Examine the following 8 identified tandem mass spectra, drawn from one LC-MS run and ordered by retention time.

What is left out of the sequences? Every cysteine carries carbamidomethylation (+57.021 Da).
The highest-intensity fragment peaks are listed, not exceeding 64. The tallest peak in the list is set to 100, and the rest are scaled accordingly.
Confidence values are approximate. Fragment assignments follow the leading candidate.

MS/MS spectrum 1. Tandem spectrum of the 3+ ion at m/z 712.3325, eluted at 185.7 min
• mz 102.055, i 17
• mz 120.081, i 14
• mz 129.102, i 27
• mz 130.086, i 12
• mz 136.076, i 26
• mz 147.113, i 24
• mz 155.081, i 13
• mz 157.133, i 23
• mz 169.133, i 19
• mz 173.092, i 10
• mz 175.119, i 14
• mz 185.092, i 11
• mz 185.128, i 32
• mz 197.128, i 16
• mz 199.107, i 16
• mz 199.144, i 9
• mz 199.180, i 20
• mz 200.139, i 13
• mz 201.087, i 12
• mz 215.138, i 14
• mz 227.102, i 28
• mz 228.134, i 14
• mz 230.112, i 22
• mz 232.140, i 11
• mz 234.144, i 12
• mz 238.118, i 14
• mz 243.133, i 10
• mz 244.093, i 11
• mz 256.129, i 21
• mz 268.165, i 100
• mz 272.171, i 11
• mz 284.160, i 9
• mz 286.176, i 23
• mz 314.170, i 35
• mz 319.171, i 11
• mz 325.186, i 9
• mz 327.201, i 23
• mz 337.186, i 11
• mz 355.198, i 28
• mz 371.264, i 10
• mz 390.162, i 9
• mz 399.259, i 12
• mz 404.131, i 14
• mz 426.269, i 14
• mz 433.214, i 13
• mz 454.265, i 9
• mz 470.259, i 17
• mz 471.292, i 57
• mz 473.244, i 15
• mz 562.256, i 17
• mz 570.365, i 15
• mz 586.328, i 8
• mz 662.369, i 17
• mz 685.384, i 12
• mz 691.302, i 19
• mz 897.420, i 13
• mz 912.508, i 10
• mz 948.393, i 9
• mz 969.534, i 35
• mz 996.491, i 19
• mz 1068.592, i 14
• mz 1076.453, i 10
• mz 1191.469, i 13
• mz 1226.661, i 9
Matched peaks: 175.119 y1, 232.140 y2, 319.171 y3, 433.214 y4, 562.256 y5, 691.302 y6, 948.393 y8, 1076.453 y9, 173.092 b2, 286.176 b3, 399.259 b4, 155.081 b2-H2O, 268.165 b3-H2O, 371.264 a4, 390.162 internal-PEY, 102.055 Imm-E, 136.076 Imm-Y
Shortlist:
#1 ATLLPEYGVDQEQEENSGR [99%]
Source protein: Protein HTATIP2 (TRIADDRAFT_55521, B3RV44)
Position in protein: 42-60

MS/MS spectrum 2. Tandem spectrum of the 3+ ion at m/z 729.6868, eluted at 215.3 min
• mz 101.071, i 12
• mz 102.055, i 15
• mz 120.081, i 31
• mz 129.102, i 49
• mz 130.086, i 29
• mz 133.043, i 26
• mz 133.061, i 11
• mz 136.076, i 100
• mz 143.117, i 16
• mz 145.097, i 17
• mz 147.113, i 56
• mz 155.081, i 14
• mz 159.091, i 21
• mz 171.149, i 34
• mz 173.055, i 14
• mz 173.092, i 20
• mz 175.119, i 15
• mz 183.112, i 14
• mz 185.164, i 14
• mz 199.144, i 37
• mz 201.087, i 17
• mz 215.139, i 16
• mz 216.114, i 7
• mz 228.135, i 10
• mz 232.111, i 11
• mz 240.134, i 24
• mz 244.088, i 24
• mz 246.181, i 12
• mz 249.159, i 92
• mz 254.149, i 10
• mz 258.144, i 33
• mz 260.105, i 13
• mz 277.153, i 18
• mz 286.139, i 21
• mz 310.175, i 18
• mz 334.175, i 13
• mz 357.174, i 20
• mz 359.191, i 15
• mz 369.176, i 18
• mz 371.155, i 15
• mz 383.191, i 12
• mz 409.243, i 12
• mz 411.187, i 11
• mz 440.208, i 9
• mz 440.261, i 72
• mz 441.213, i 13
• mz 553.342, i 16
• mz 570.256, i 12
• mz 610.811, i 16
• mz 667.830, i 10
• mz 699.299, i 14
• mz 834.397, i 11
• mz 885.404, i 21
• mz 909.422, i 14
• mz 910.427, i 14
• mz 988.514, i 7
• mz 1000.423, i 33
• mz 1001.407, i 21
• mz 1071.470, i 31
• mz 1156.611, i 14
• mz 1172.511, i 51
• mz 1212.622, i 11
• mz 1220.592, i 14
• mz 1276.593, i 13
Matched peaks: 175.119 y1, 440.261 y4, 553.342 y5, 610.811 y11^2, 667.830 y12^2, 834.397 y15^2, 277.153 b2, 334.175 b3, 1156.611 y11-CH4SO, 249.159 a2, 101.071 Imm-Q, 120.081 Imm-F, 136.076 Imm-Y, 159.091 Imm-W
Shortlist:
#1 YIGWFDANPASM[Oxidation]HQLPPAR [90%]
Source protein: Metallo-beta-lactamase domain-containing protein (TRIADDRAFT_37642, B3RTI2)
Position in protein: 427-445

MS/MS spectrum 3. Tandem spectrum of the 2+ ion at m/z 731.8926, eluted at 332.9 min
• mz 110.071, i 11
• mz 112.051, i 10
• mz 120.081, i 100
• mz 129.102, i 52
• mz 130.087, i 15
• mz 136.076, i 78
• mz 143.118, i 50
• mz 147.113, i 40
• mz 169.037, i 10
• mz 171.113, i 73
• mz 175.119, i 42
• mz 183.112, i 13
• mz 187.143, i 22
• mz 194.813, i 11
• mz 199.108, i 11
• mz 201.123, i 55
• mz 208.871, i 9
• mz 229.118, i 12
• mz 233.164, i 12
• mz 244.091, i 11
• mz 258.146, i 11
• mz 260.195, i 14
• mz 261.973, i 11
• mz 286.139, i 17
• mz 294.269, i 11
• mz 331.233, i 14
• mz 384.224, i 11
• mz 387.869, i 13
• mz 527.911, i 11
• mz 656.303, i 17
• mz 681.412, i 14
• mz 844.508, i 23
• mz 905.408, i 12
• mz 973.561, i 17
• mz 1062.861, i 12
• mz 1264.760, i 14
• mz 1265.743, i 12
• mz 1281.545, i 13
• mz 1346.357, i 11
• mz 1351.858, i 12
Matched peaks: 147.113 y1, 260.195 y2, 331.233 y3, 844.508 y8, 973.561 y9, 171.113 b2, 286.139 b3, 129.102 y1-H2O, 130.087 y1-NH3, 143.118 a2, 258.146 a3, 244.091 internal-ADG, 120.081 Imm-F
Shortlist:
#1 VADGFEIASEIALK [99%]
Source protein: T-complex protein 1 subunit epsilon (TRIADDRAFT_37252, B3RQ14)
Position in protein: 134-147

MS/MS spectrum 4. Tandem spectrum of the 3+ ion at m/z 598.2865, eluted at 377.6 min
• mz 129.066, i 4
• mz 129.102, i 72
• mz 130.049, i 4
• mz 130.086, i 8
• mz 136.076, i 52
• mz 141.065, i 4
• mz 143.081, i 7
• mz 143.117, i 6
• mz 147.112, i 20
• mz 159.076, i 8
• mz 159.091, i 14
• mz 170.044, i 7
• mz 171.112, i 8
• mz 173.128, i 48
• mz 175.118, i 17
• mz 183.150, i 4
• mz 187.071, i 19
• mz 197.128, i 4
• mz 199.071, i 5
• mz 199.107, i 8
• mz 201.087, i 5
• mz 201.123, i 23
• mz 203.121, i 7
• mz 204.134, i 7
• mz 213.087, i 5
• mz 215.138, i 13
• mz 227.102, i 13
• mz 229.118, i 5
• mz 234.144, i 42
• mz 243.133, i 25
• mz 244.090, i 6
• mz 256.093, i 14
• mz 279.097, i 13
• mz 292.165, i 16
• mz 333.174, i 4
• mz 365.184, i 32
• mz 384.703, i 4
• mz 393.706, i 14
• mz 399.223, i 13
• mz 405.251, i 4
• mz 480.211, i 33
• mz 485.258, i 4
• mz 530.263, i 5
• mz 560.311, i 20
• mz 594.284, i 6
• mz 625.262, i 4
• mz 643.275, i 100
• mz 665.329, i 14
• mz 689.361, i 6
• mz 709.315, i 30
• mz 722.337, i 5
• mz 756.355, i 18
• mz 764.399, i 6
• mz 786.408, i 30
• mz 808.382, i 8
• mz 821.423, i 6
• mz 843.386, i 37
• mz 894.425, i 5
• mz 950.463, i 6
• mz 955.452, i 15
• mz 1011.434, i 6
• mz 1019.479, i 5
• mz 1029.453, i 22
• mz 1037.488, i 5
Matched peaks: 147.112 y1, 234.144 y2, 365.184 y3, 480.211 y4, 643.275 y5, 756.355 y6, 843.386 y7, 1029.453 y9, 292.165 b2, 405.251 b3, 665.329 b5, 764.399 b6, 821.423 b7, 950.463 b8, 1037.488 b9, 129.102 y1-H2O, 130.086 y1-NH3, 625.262 y5-H2O, 1011.434 y9-H2O, 1019.479 b9-H2O, 159.076 internal-GE-CO, 173.128 internal-SI-CO, 187.071 internal-GE, 201.123 internal-SI, 215.138 internal-IE-CO, 243.133 internal-IE, 279.097 internal-YD, 136.076 Imm-Y
Shortlist:
#1 YKIEMVGESIYDMSK [99%]
Source protein: Uncharacterized protein (TRIADDRAFT_64073, B3S2F6)
Position in protein: 88-102
Likely interfering peptide: VAVEIAEQFVDFNEGK (3+, m/z 598.97): 171.112 b2, 204.134 y2, 333.174 y3, 399.223 b4, 594.284 y5, 709.315 y6, 808.382 y7, 955.452 y8

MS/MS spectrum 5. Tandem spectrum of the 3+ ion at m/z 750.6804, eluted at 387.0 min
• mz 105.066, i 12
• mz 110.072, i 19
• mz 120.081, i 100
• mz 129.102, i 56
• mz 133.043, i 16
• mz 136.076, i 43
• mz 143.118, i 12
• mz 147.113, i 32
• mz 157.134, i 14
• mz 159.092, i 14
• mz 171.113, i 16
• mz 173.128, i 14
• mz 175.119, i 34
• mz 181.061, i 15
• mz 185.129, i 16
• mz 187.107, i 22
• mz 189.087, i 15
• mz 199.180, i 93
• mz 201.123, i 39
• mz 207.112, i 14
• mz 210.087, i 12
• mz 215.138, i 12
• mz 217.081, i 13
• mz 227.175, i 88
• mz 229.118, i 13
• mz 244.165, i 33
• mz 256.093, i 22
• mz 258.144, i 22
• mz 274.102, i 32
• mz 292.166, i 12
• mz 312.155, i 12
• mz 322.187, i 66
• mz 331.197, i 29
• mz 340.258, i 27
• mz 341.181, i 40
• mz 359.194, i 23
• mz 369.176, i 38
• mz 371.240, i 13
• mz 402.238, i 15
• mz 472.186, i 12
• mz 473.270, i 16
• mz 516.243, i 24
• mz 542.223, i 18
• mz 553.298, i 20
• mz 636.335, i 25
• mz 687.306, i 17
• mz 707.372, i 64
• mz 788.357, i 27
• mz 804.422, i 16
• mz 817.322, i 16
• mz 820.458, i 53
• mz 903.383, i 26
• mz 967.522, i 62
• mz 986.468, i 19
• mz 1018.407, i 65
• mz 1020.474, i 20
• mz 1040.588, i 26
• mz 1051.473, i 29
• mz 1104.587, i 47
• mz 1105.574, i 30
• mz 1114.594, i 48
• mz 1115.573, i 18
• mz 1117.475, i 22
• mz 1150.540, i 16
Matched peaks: 175.119 y1, 322.187 y2, 687.306 y5, 788.357 y6, 903.383 y7, 1018.407 y8, 1117.475 y9, 292.166 b2, 1020.474 b9, 1115.573 b10-H2O, 258.144 internal-ISG, 312.155 internal-PVD, 472.186 internal-CPVD, 120.081 Imm-F, 133.043 Imm-C(cam), 136.076 Imm-Y
Shortlist:
#1 YKCPVDISGLVDDTSYDFR [90%]
Source protein: Uncharacterized protein (TRIADDRAFT_63461, B3RIV0)
Position in protein: 326-344
Likely interfering peptide: ESGLFFIAYAASPK (2+, m/z 750.89): 147.113 y1, 217.081 b2, 244.165 y2, 274.102 b3, 331.197 y3, 402.238 y4, 473.270 y5, 636.335 y6, 707.372 y7, 820.458 y8, 967.522 y9, 1114.594 y10

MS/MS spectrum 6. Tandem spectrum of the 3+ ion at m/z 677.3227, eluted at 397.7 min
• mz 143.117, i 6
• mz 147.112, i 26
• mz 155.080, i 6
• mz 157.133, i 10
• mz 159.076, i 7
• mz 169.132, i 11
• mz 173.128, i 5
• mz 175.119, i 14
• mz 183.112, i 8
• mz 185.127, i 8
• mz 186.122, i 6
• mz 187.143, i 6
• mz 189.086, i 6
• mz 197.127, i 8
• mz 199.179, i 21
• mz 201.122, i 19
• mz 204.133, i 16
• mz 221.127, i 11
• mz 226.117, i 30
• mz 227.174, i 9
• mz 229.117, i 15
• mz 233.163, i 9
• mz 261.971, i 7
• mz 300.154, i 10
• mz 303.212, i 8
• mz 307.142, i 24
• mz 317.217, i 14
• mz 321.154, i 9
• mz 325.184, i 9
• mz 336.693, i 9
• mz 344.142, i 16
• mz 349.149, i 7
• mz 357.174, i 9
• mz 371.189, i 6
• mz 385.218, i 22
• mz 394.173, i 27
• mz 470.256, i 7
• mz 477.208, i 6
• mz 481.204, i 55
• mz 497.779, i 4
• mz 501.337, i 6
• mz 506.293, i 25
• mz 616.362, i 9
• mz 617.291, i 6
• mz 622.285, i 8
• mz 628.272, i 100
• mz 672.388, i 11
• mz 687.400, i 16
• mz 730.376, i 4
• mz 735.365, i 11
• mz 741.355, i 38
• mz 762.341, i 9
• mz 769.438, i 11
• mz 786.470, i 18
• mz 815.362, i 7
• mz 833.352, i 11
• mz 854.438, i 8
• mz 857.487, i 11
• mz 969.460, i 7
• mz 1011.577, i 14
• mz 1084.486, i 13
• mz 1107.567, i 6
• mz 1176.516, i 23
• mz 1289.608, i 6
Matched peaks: 147.112 y1, 307.142 y2, 394.173 y3, 481.204 y4, 628.272 y5, 741.355 y6, 854.438 y7, 969.460 y8, 1084.486 y9, 349.149 b4, 477.208 b5, 762.341 b8, 1176.516 b12, 815.362 b9-H2O, 321.154 a4, 157.133 internal-IA-CO, 185.127 internal-IA, 199.179 internal-LL-CO, 201.122 internal-DI-CO, 227.174 internal-LL, 229.117 internal-DI, 300.154 internal-DIA, 344.142 internal-LDD, 357.174 internal-GDIA
Shortlist:
#1 GSGFQGDIALDDLLFSSCK [99%]
Source protein: MAM domain-containing protein (TRIADDRAFT_64188, B3S5U0)
Position in protein: 2446-2464

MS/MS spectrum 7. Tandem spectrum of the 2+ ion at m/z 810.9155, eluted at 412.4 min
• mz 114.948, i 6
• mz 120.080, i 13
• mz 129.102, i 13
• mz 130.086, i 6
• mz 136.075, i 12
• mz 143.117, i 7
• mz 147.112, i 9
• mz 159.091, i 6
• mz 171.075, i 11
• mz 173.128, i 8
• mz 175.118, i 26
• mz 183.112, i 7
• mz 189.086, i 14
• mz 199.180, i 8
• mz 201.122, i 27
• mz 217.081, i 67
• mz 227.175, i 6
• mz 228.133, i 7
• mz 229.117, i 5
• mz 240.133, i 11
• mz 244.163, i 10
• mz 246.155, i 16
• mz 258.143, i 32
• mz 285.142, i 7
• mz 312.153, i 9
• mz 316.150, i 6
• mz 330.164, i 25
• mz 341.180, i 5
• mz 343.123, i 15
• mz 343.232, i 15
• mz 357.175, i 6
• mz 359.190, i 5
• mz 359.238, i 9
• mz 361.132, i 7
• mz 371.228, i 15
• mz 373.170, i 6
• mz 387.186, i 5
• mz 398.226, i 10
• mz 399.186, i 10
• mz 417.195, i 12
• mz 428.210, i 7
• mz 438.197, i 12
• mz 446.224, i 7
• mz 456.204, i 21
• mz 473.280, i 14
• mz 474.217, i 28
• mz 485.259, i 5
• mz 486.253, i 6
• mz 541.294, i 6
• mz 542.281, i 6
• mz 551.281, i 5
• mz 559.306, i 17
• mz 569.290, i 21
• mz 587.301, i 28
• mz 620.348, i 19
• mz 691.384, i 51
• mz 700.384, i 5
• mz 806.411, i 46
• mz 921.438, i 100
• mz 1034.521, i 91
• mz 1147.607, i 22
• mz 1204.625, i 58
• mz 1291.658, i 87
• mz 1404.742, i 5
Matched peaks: 175.118 y1, 246.155 y2, 359.238 y3, 473.280 y4, 620.348 y5, 691.384 y6, 806.411 y7, 921.438 y8, 1034.521 y9, 1147.607 y10, 1204.625 y11, 1291.658 y12, 1404.742 y13, 217.081 b2, 330.164 b3, 417.195 b4, 474.217 b5, 587.301 b6, 700.384 b7, 312.153 b3-H2O, 399.186 b4-H2O, 456.204 b5-H2O, 569.290 b6-H2O, 189.086 a2, 446.224 a5, 559.306 a6, 173.128 internal-IS-CO, 183.112 internal-IS-H2O, 199.180 internal-LI-CO, 201.122 internal-IS, 227.175 internal-LI, 228.133 internal-NL, 229.117 internal-DI, 240.133 internal-ISG-H2O, 258.143 internal-ISG, 316.150 internal-DIS, 371.228 internal-ISGL, 373.170 internal-DISG, 120.080 Imm-F
Shortlist:
#1 TDISGLIDDAFNLAR [99%]
Source protein: Aminopeptidase (TRIADDRAFT_35766, B3RU54)
Position in protein: 613-627

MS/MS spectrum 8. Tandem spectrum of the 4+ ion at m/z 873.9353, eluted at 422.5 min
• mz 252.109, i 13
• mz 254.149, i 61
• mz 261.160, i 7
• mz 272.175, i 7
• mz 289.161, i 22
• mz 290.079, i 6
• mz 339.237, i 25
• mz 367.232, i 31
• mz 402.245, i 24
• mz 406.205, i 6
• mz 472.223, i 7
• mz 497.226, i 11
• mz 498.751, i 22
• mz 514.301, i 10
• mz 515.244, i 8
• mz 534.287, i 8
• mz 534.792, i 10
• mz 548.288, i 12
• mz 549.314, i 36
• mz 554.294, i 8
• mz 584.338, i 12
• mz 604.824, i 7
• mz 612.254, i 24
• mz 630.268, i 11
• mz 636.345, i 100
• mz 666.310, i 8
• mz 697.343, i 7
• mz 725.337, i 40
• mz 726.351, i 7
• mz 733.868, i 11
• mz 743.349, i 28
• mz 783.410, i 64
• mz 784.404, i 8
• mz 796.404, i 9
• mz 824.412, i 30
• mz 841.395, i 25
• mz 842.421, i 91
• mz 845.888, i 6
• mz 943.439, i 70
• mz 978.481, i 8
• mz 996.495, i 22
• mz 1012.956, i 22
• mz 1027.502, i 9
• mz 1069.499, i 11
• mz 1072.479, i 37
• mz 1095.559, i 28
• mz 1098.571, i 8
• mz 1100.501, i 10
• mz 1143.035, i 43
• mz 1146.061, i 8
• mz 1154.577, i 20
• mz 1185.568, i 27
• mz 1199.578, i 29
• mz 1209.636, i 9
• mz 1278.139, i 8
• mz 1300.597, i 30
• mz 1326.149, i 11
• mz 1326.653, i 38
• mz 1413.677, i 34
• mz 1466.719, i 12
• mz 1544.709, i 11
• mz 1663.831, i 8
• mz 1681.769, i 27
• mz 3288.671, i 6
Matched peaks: 289.161 y2, 402.245 y3, 549.314 y4, 636.345 y5, 783.410 y6, 943.439 y7, 472.223 y7^2, 1072.479 y8, 1185.568 y9, 1300.597 y10, 1413.677 y11, 1544.709 y12, 1681.769 y13, 841.395 y13^2, 1012.956 y16^2, 1069.499 y17^2, 1143.035 y18^2, 1199.578 y19^2, 1326.149 y22^2, 515.244 b5, 630.268 b6, 743.349 b7, 842.421 b8, 996.495 b10, 498.751 b10^2, 1095.559 b11, 548.288 b11^2, 604.824 b12^2, 1154.577 b21^2, 497.226 b5-H2O, 612.254 b6-H2O, 725.337 b7-H2O, 824.412 b8-H2O, 978.481 b10-H2O, 1146.061 b21-NH3^2, 254.149 internal-VPG, 261.160 internal-LF, 290.079 internal-EC, 367.232 internal-IVPG, 514.301 internal-PGVLF
Shortlist:
#1 EEGKADIVPGVLFIDEVHMLDIECFSFLNR [99%]
Source protein: RuvB-like helicase (TRIADDRAFT_36940, B3RKS2)
Position in protein: 286-315

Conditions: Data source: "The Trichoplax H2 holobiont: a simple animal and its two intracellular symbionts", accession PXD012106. The sample was sourced from Trichoplax sp. H2. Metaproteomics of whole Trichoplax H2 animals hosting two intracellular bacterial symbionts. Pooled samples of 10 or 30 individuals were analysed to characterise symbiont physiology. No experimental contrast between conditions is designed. FASP digestion of pooled Trichoplax (10 or 30 animals), 0.8-3 ug peptide, nanoLC 75 cm C18 column with 460 min gradient, Q Exactive Plus. Sample conditions: material: whole animals. The digestion used trypsin. Acquired with HCD fragmentation.